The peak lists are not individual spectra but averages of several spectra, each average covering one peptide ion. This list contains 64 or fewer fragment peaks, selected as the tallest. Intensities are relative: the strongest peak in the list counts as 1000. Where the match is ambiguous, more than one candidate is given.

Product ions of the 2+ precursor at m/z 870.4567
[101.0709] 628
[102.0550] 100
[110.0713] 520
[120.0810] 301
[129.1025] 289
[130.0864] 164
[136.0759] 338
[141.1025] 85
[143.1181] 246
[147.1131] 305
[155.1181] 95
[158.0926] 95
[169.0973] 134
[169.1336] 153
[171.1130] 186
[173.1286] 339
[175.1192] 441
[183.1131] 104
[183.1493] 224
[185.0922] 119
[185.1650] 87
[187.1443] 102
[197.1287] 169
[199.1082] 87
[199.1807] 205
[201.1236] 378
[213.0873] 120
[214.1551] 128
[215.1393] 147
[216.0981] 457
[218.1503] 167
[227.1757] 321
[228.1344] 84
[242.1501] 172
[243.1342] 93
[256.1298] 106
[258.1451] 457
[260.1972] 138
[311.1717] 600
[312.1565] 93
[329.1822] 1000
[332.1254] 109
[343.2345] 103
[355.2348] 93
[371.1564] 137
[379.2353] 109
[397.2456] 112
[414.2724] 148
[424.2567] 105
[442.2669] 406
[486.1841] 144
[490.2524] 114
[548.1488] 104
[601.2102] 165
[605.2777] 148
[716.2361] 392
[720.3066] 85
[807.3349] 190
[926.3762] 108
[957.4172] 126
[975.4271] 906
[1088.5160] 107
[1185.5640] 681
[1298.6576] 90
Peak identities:
147.1131,y1 +K
260.1972,y2 +L
490.2524,y4 +DD
605.2777,y5 +D
720.3066,y6 +D
807.3349,y7 +S
975.4271,y9 +PA
1088.5160,y10 +L
1185.5640,y11 +P
1298.6576,y12 +L
201.1236,b2 +IS
329.1822,b3 +Q
442.2669,b4 +L
129.1025,y1-H2O
130.0864,y1-NH3
957.4172,y9-H2O
183.1131,b2-H2O
311.1717,b3-H2O
312.1565,b3-NH3
424.2567,b4-H2O
173.1286,a2
414.2724,a4
141.1025,internal-PA-CO
169.0973,internal-PA
199.1807,internal-LL-CO
214.1551,internal-QL-CO
216.0981,internal-SQ
227.1757,internal-LL
242.1501,internal-QL
256.1298,internal-PAS
355.2348,internal-QLL
371.1564,internal-PASD
379.2353,internal-PLPA
486.1841,internal-PASDD
601.2102,internal-PASDDD
101.0709,imm(Q)
Call: ISQLLPLPASDDDDLK
Estimated confidence: 0.99
Modified residues: none
Elemental formula: C76H126N18O28
Calculated monoisotopic mass: 1738.8989 Da
Share of listed intensity explained: 64%
Bonds covered: 12 of 15
Source protein: ATP synthase gamma chain (atpG, P0ABA6)
Order not shown by the fragments: I1-S2, P8-A9

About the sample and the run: Source organism: Escherichia coli. Peptides were fragmented with HCD.